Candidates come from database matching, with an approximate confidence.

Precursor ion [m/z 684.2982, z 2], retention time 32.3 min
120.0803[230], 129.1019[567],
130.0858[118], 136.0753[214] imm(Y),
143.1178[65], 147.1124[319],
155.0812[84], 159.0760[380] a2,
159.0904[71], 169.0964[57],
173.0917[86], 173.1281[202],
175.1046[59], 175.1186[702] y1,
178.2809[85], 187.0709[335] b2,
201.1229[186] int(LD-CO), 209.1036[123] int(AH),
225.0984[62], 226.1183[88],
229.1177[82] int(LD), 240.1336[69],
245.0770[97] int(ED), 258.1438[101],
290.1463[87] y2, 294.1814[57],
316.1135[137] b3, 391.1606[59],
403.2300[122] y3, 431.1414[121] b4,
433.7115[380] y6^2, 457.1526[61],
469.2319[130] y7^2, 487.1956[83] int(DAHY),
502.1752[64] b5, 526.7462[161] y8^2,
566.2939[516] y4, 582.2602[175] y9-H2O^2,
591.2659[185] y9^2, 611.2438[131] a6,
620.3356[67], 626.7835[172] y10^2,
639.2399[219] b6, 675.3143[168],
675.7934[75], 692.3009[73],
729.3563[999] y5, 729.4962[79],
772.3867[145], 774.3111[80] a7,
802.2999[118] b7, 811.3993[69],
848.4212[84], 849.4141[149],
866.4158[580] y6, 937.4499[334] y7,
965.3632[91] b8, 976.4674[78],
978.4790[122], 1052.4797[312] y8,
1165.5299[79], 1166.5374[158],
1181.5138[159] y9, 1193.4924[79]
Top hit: DAEDAHYYLDR [0.99]
Monoisotopic mass: 1366.5790 Da
Precursor error: +2.1 ppm
Intensity explained: 66%
Cleavages seen: 10 of 10
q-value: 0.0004

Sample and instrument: Protease for the digest: trypsin. Spectra from Orbitrap Fusion Lumos.